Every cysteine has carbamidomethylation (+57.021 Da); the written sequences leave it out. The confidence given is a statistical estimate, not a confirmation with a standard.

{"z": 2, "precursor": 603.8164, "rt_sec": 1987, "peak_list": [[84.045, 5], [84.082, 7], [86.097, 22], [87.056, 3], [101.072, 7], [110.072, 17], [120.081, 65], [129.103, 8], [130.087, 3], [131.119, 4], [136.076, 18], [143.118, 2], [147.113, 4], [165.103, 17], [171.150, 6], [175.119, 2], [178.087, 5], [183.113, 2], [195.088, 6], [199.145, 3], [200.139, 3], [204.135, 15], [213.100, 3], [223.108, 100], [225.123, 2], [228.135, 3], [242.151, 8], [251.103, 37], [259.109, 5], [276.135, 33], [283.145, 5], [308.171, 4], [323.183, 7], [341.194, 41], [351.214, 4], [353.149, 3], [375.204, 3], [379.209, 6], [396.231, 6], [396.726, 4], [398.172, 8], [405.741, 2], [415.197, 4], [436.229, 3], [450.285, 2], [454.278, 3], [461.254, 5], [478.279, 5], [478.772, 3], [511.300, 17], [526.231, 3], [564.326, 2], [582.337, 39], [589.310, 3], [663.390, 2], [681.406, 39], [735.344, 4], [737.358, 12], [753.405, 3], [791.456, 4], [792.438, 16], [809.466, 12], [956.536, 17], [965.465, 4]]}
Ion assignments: 84.045 = Q-NH3 immonium; 84.082 = K-NH3 immonium; 86.097 = L/I immonium; 101.072 = Q immonium; 110.072 = H immonium; 120.081 = F immonium; 129.103 = y1-H2O; 130.087 = y1-NH3; 136.076 = Y immonium; 147.113 = y1; 195.088 = int(HG); 200.139 = int(QV-CO); 204.135 = y2; 223.108 = a2; 228.135 = int(QV); 242.151 = int(AGI); 251.103 = b2; 276.135 = int(FQ); 308.171 = int(GIH); 323.183 = y3-H2O; 341.194 = y3; 375.204 = int(FQV); 379.209 = int(AGIH); 396.726 = y8-NH3++; 398.172 = b3; 454.278 = y4; 478.772 = y9++; 511.300 = y5; 526.231 = b4; 582.337 = y6; 681.406 = y7; 735.344 = b7-H2O; 792.438 = y8-NH3; 809.466 = y8; 956.536 = y9
Peptide matches:
* SYFQVAGIHGK, very high, 99%
Modified residues: none
Theoretical neutral mass: 1205.6193 Da
Error: -0.9 ppm
Explained intensity: 82%
Cleavages seen: 9 of 10
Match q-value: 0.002
Protein: Tyrosinase copper-binding domain-containing protein (FUG_LOCUS187963, A0A2H3FCN1)
Species: Gibberella zeae
Precursor neutral mass: 1205.618 Da

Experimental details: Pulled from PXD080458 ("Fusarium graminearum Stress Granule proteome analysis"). Sample organism: Fusarium graminearum. Conditions of this sample: extract: stress granule-enriched fraction. Digestion protease: trypsin. Instrument of acquisition: Q Exactive.